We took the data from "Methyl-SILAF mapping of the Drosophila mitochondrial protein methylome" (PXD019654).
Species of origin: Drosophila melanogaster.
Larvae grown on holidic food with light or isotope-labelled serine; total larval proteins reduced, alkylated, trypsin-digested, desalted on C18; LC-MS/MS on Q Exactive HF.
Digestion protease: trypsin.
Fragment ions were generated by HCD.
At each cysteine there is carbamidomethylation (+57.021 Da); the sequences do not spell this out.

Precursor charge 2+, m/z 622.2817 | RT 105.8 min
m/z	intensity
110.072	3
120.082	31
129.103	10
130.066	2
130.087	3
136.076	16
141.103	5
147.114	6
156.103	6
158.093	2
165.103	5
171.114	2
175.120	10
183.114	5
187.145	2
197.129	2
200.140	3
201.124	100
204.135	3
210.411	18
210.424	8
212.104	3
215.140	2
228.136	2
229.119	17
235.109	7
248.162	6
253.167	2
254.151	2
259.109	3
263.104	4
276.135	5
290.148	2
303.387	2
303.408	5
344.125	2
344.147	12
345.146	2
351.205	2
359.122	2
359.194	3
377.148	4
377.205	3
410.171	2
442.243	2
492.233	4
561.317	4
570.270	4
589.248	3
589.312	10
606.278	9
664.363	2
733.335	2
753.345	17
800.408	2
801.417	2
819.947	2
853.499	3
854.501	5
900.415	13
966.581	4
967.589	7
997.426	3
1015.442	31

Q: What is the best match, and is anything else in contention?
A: DIDFFNDETK (high, 99%)

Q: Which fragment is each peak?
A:
147.114: y1 +K
248.162: y2 +T
377.205: y3 +E
492.233: y4 +D
606.278: y5 +N
753.345: y6 +F
900.415: y7 +F
1015.442: y8 +D
229.119: b2 +DI
344.147: b3 +D
129.103: y1-H2O
130.087: y1-NH3
359.194: y3-H2O
589.248: y5-NH3
997.426: y8-H2O
201.124: a2
235.109: int(DF-CO)
263.104: int(DF)
359.122: int(NDE)
377.148: int(FND)
410.171: int(DFF)
120.082: immonium F

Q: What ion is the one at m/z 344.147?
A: m/z 344.147 = b3; the first 3 residues (DID), charge 1+.

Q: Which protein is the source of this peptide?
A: Larval serum protein 1 gamma chain (Lsp1gamma, P11997), residues 271 to 280.

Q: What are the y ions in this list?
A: y1, y2, y3, y4, y5, y6, y7 and y8.

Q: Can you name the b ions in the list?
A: b2 and b3.